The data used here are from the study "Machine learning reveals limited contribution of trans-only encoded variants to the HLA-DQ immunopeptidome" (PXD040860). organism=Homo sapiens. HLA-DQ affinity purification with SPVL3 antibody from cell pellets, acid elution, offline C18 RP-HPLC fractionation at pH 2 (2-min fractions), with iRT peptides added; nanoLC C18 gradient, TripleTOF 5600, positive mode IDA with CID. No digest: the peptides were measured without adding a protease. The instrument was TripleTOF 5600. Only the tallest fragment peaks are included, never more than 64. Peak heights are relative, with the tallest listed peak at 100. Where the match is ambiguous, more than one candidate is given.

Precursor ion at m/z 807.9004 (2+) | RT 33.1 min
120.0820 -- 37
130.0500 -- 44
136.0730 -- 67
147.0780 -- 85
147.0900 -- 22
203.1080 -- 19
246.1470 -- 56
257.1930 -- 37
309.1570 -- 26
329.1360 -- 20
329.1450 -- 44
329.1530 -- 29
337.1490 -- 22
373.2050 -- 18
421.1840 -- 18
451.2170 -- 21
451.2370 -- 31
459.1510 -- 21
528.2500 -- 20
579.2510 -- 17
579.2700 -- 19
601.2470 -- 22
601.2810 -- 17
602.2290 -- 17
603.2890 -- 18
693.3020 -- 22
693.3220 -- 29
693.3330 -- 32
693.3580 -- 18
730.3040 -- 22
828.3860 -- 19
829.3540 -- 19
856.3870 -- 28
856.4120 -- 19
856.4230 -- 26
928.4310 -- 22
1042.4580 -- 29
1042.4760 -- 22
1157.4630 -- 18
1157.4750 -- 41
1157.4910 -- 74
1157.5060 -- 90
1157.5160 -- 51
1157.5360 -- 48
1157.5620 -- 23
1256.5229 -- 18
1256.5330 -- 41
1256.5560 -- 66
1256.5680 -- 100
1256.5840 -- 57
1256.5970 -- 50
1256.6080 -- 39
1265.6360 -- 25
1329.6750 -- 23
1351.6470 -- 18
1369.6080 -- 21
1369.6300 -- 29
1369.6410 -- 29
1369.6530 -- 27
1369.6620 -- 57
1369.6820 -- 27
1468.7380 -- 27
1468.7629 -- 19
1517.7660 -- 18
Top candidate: NDVVQHYWDVLVQ
Assignment confidence: confident
Could also be: -
Theoretical neutral mass: 1613.7838 Da | Matched intensity: 34% | Protein match: Lysosome-associated membrane glycoprotein 2 (LAMP2, P13473) | Protein's organism: Homo sapiens | Order not shown by the fragments: N1-D2, V4-H6
Matched peaks: y1 at 147.0780, y2 at 246.1470, y11++ at 693.3580, b3 at 329.1450, b6 at 693.3330, b7 at 856.3870, b8 at 1042.4760, b9 at 1157.5060, b9++ at 579.2510, b10 at 1256.5680, b11 at 1369.6530, b12 at 1468.7380, y1-NH3 at 130.0500, b11-H2O at 1351.6470, internal VQHY at 528.2500, internal HYWD at 602.2290, imm(Y) at 136.0730